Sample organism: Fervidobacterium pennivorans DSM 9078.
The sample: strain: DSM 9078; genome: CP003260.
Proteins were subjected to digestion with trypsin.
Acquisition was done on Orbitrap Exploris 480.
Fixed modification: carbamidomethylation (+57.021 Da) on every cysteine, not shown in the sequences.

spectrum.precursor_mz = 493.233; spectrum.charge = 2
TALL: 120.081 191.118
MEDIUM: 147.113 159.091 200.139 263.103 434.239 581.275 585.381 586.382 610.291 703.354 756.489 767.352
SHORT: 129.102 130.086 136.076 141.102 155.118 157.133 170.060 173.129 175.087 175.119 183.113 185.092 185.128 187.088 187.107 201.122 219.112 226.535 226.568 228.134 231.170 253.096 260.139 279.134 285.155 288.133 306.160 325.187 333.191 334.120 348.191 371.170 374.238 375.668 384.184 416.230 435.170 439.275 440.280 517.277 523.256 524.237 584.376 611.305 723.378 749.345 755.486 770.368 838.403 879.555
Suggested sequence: AFWM[Oxidation]TWK (almost certain)
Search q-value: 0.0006; Termini: one end was not made by the enzyme; Stretches of unproven order: A1-F2
Explained peaks: {"y1": 147.113, "y2": 333.191, "y3": 434.239, "y4": 581.275, "y5": 767.352, "y5²⁺": 384.184, "b2": 219.112, "y1-H2O": 129.102, "y1-NH3": 130.086, "y3-H2O": 416.230, "y4-CH4SO": 517.277, "y5-CH4SO": 703.354, "y5-H2O": 749.345, "y5-NH3²⁺": 375.668, "a2": 191.118, "internal-TW-CO": 260.139, "internal-TW": 288.133, "internal-WM[Oxidation]": 334.120, "internal-WM[Oxidation]T": 435.170, "F immonium": 120.081, "W immonium": 159.091}